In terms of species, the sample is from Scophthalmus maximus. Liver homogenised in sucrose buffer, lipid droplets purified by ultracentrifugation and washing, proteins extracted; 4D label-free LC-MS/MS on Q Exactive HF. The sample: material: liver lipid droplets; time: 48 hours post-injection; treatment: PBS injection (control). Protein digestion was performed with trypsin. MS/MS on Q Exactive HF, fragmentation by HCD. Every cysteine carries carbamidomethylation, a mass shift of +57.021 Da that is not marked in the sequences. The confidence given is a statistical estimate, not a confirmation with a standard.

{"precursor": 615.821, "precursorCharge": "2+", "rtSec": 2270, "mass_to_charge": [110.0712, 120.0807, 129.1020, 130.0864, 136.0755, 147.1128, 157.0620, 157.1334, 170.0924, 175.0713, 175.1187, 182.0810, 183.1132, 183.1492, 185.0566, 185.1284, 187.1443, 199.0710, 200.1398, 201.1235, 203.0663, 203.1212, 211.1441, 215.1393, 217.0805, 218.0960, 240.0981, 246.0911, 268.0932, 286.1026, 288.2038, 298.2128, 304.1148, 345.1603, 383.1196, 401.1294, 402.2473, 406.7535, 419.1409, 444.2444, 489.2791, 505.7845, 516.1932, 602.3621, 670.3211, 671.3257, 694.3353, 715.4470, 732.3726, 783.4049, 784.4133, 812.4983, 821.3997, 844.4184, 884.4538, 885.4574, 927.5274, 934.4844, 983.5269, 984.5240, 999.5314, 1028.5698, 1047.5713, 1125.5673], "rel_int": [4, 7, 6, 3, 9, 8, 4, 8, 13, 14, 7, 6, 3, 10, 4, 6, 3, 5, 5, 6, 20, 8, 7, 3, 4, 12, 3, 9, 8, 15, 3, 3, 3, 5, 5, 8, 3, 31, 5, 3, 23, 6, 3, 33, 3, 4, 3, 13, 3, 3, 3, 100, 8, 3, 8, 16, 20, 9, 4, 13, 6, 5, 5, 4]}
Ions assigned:
175.1187  y1
288.2038  y2
402.2473  y3
489.2791  y4
602.3621  y5
715.4470  y6
812.4983  y7
406.7535  y7^2
927.5274  y8
1028.5698  y9
203.0663  b2
304.1148  b3
419.1409  b4
516.1932  b5
505.7845  y9-18^2
185.0566  b2-18
286.1026  b3-18
401.1294  b4-18
175.0713  a2
183.1132  int. LS-18
183.1492  int. PI-28
199.0710  int. TD-18
201.1235  int. LS
211.1441  int. PI
217.0805  int. TD
Candidate sequences:
  DSTDPILSNIR (confidence 0.99)
Modified residues: none | Calculated monoisotopic mass: 1229.6252 Da | Matched intensity: 60% | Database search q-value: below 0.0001 | Precursor neutral mass: 1229.627 Da
Probably co-isolated: NMVTLTCYVK [z=2] - y1 147.1128, b2 246.0911, b3 345.1603, y5 670.3211, y6 783.4049, y7 884.4538, y8 983.5269